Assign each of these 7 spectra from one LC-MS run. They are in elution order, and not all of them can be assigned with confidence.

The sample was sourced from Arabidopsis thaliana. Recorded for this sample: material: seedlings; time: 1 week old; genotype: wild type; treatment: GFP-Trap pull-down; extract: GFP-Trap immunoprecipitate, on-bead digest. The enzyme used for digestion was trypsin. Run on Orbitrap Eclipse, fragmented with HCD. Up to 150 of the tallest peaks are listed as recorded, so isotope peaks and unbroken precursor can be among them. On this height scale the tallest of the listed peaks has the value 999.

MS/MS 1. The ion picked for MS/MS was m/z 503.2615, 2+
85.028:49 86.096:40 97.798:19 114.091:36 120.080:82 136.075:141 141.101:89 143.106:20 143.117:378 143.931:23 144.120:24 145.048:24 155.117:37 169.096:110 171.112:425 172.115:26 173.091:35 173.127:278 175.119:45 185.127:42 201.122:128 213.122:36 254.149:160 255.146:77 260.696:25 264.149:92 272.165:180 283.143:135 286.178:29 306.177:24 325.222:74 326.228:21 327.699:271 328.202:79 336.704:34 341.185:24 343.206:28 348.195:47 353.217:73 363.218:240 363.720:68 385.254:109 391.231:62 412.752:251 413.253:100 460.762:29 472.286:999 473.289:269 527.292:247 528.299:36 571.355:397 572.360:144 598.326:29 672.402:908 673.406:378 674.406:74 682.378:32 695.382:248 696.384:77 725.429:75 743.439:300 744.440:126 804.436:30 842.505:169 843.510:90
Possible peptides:
1. YFPAPSPAR | fair, 80%
2. another sequence or form | speculative, 20%
Peak annotations:
| m/z | ion |
|---|---|
| 695.382 | y7 |
| 527.292 | y5 |
| 136.075 | immonium Y |
| 283.143 | a2 |
| 264.149 | y5^2+ |
| 120.080 | immonium F |
| 255.146 | y5-H2O^2+ |
| 696.384 | y7 M+1 |
| 348.195 | y7^2+ |
| 175.119 | y1 |
| 528.299 | y5 M+1 |
| 598.326 | y6 |
| 343.206 | y3 |

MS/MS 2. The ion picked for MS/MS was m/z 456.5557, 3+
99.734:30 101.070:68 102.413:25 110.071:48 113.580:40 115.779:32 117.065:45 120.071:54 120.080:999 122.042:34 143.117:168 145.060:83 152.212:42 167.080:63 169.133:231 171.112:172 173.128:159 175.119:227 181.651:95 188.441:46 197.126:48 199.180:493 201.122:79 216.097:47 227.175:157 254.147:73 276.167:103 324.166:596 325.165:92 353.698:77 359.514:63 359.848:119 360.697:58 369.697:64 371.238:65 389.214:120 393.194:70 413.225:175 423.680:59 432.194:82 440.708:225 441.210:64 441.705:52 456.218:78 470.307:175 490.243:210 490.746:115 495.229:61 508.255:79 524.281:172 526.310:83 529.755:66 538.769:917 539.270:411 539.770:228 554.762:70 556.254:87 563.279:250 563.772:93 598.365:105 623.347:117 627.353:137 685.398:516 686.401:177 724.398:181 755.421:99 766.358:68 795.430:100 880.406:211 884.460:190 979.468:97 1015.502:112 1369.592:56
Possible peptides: none found
Seems to contain ions of: LLQMEQTLHTR (3+, m/z 457.25): y1 175.119, b2 227.175, y2 276.167, y3 413.225, y4 526.310, y5 627.353, y6 755.421, y7 884.460, y8 1015.502

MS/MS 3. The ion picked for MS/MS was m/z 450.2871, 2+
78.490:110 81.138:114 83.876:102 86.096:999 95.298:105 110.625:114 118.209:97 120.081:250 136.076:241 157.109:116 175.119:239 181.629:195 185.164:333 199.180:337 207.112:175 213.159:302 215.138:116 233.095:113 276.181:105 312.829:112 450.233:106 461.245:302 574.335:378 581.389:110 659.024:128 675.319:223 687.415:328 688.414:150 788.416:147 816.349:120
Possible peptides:
1. VLIIGATGR | good, 85%
2. another sequence or form | speculative, 15%
Peak annotations:
| m/z | ion |
|---|---|
| 86.096 | immonium L/I |
| 574.335 | y6 |
| 185.164 | a2 |
| 687.415 | y7 |
| 461.245 | y5 |
| 213.159 | b2 |
| 175.119 | y1 |
| 688.414 | y7 M+1 |
| 157.109 | y1-H2O |

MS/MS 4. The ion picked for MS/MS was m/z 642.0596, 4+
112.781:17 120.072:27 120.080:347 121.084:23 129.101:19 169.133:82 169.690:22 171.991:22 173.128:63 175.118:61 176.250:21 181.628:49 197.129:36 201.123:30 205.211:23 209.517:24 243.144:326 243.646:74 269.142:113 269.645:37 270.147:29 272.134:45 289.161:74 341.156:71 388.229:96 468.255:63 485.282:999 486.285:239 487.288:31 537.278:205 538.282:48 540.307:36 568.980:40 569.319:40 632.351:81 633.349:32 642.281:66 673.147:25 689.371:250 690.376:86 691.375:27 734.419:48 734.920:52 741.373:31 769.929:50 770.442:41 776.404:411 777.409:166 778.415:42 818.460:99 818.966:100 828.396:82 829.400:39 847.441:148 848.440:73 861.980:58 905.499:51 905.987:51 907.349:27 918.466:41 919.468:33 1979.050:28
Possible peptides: no reliable match

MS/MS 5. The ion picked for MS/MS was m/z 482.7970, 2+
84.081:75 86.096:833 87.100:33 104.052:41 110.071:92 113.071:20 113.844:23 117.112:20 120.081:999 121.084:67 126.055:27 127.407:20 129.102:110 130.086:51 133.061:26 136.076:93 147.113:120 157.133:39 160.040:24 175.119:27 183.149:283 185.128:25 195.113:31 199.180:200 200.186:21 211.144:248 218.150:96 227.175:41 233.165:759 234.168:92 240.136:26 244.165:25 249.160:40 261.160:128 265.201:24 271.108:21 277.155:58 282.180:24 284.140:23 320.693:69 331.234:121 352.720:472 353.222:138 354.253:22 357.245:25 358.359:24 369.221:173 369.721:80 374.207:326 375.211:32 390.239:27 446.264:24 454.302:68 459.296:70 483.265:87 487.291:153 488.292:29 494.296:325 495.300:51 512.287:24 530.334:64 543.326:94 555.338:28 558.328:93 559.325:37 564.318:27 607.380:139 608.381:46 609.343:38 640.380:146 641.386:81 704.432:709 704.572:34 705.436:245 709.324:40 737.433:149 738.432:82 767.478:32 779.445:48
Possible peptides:
1. FLPIYLAK | good, 95%
Peak annotations:
| m/z | ion |
|---|---|
| 120.081 | immonium F |
| 86.096 | immonium L/I |
| 233.165 | a2 |
| 704.432 | y6 |
| 352.720 | y6^2+ |
| 374.207 | int(PIY) |
| 494.296 | y4 |
| 183.149 | int(LP-CO) |
| 211.144 | int(LP) |
| 705.436 | y6 M+1 |
| 487.291 | int(LPIY) |
| 607.380 | y5 |
| 353.222 | y6^2+ M+1 |
| 261.160 | b2 |
| 331.234 | y3 |
| 147.113 | y1 |
| 129.102 | y1-H2O |
| 218.150 | y2 |
| 136.076 | immonium Y |
| 558.328 | int(PIYLA) |
| 234.168 | a2 M+1 |
| 84.081 | immonium K-NH3 |
| 121.084 | immonium F M+1 |
| 277.155 | int(IY) |
| 130.086 | y1-NH3 |
| 495.300 | y4 M+1 |
| 608.381 | y5 M+1 |
| 249.160 | int(IY-CO) |
| 157.133 | int(LA-CO) |
| 87.100 | immonium L/I M+1 |
| 375.211 | int(PIY) M+1 |
| 488.292 | int(LPIY) M+1 |
| 390.239 | int(IYL) |
| 185.128 | int(LA) |

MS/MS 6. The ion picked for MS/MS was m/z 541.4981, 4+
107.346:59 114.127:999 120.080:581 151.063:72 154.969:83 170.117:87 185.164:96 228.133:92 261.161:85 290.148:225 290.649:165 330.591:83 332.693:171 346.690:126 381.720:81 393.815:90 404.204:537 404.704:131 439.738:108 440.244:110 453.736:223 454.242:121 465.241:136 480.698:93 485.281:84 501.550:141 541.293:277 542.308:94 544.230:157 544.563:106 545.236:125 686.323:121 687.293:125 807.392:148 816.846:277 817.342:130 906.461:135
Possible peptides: none found

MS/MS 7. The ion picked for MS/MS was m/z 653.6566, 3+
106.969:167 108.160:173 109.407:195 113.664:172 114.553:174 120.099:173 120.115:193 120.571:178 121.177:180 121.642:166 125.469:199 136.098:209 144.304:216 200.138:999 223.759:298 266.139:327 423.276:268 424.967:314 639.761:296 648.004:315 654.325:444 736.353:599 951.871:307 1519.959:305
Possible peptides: no reliable match